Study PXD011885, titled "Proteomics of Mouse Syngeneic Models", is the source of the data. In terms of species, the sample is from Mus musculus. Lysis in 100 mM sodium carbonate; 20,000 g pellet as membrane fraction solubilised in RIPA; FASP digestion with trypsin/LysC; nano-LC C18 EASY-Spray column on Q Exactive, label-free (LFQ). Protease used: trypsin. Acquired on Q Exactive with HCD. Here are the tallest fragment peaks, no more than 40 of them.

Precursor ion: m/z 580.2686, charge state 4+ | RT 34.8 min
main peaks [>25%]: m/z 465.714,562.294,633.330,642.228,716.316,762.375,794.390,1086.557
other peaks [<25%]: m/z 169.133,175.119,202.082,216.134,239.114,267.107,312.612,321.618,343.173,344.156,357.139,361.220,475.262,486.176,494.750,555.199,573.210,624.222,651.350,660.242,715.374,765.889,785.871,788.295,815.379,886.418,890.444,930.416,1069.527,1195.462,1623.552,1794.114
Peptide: HTSC[Carbamidomethyl]SSAGNDSKPVQEASNVSR - 99%
Modified residues: carbamidomethylation on C4
Molecular formula: C90H148N32O38S
Monoisotopic mass: 2317.0353 Da
Precursor error: +4.3 ppm
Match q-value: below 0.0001
Protein's organism: Mus musculus
Order taken from the database: H1-T2, S3-C4, N9-D10, S11-K12, P13-Q15, V20-S21
Assignments: 175.119 y1, 202.082 internal SN, 216.134 internal SK, 239.114 b2, 321.618 b6-H2O++, 357.139 b7-H2O++, 361.220 y3, 475.262 y4, 486.176 b4, 555.199 b5-H2O, 562.294 y5, 573.210 b5, 633.330 y6, 642.228 b6-H2O, 651.350 y12++, 660.242 b6, 762.375 y7, 785.871 y15-NH3++, 788.295 b8, 794.390 y15++, 1069.527 y10-NH3, 1086.557 y10